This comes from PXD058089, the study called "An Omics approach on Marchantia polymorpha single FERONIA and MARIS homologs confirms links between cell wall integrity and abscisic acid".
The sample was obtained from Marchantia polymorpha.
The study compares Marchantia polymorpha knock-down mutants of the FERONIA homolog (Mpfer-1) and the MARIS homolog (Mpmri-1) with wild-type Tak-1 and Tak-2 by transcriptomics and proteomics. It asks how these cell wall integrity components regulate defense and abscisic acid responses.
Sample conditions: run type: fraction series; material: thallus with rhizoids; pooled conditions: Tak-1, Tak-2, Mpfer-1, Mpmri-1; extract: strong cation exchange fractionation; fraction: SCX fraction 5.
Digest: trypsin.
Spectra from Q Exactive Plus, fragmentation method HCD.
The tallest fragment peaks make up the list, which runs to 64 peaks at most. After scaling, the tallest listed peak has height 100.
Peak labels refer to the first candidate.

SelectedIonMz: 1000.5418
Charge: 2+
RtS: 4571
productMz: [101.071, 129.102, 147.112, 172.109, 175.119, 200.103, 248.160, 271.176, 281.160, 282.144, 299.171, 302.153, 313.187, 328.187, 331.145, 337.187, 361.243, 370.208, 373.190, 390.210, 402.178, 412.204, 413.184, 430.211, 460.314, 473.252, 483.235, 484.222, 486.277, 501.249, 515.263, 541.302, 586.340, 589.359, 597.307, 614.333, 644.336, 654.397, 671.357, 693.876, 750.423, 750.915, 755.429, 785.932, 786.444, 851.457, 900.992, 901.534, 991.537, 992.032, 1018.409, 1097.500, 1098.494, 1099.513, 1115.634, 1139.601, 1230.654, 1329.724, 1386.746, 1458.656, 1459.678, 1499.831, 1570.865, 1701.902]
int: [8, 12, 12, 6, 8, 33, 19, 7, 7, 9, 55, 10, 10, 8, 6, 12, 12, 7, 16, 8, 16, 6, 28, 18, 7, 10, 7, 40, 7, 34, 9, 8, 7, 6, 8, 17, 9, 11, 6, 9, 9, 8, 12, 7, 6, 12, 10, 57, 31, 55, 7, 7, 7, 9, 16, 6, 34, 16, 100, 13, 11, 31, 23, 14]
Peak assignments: y1 +K 147.112, y2 +T 248.160, y3 +L 361.243, y4 +V 460.314, y5 +E 589.359, y8 +PSK 901.534, y10 +DV 1115.634, y11 +D 1230.654, y12 +V 1329.724, y13 +G 1386.746, y13^2 693.876, y14 +I 1499.831, y14^2 750.423, y15 +A 1570.865, y15^2 785.932, y16 +M 1701.902, y16^2 851.457, y17^2 +V 900.992, b2 +QA 200.103, b3 +V 299.171, b4 +M 430.211, b5 +A 501.249, b6 +I 614.333, b7 +G 671.357, y1-18 129.102, b3-18 281.160, b3-17 282.144, b4-18 412.204, b4-17 413.184, b5-18 483.235, b5-17 484.222, b6-17 597.307, a1 101.071, a2 172.109, a3 271.176, a5 473.252, a6 586.340, parent-18^2 991.537, parent-17^2 992.032, internal AVM 302.153, internal PSK 313.187, internal AVMA 373.190
ID: QAVMAIGVDDVPSKEVLTK
Match probability: 0.99
Modifications: none
Formula: C87H150N22O29S
Bond coverage: 14 of 18
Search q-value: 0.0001
Organism: Marchantia polymorpha
Order not fixed by the main ion series: Q1-A2, D10-V11, P12-K14